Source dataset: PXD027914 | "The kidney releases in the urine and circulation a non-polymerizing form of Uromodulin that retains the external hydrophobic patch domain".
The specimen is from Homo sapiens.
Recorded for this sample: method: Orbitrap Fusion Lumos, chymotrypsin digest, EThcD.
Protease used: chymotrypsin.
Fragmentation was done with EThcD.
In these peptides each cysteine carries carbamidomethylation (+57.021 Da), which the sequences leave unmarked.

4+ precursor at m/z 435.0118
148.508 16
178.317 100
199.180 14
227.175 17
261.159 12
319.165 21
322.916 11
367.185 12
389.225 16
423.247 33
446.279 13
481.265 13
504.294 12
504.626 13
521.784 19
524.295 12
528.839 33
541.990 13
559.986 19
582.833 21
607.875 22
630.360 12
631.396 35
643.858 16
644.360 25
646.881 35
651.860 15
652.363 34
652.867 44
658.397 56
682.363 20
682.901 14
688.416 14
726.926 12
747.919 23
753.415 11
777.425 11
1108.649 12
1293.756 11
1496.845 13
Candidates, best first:
- LIMAKGGIVRTGTHGLL, probability 0.99
Modifications: none
Molecular formula: C77H137N23O20S
Calculated monoisotopic mass: 1736.0131 Da
Share of listed intensity explained: 45%
Protein: Alpha-2-macroglobulin (A2M, P01023)
Species: Homo sapiens
Precursor neutral mass: 1736.018 Da
Fragment annotation:
c13 2+: 658.397
c6: 631.396
z13 2+: 646.881
c10 2+: 528.839
z4: 423.247
z15 2+: 747.919
c12 2+: 607.875
z12 2+: 582.833
z7: 682.363
b2: 227.175
a2: 199.180
c7: 688.416
c4: 446.279
c14 2+: 726.926
z5: 524.295
z11+H: 1108.649
z13+H: 1293.756